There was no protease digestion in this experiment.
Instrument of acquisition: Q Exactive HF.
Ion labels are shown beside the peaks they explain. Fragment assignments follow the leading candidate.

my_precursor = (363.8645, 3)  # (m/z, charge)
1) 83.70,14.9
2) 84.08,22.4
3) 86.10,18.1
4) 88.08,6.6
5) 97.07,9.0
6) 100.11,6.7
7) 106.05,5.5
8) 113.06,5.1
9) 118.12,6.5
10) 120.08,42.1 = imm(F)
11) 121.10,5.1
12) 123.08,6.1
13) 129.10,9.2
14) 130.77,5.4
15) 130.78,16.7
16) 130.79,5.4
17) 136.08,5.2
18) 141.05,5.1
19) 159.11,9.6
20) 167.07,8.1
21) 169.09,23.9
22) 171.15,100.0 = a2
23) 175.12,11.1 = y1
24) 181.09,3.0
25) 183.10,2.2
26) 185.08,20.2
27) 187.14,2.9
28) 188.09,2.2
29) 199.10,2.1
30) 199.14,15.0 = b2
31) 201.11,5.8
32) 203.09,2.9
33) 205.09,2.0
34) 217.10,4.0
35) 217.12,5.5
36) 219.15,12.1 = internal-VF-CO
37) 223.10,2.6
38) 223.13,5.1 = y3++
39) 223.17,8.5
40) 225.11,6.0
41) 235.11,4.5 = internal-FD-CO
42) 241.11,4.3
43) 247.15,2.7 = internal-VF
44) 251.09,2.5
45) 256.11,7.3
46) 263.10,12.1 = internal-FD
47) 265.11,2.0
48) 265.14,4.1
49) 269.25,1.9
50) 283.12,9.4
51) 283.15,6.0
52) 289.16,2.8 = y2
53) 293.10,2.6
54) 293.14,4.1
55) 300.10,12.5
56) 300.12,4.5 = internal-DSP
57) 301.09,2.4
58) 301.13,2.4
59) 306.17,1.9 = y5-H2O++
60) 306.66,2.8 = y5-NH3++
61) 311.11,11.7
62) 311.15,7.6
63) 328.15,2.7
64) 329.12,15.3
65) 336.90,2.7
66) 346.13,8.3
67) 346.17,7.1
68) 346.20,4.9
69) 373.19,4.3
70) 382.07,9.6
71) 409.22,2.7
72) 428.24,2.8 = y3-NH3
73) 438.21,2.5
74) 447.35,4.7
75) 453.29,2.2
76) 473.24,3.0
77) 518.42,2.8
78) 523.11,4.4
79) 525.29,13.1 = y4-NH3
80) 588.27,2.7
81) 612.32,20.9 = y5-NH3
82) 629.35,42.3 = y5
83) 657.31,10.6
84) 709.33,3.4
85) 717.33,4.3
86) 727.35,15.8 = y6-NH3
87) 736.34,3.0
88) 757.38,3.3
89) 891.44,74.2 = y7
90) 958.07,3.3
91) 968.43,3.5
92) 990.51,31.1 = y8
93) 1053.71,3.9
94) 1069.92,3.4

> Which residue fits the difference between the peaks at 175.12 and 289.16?
Observed 114.04, residue mass 114.04, matched to asparagine (N).

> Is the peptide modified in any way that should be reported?
None to report.

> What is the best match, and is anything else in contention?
{"VVFDSPRNR": 0.99}

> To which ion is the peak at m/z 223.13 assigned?
m/z 223.13 = y3++; the last 3 residues (RNR), charge 2+.

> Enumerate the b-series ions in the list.
b2.

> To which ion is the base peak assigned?
m/z 171.15 is due to a2, that is, the first 2 residues (VV), charge 1+, minus CO.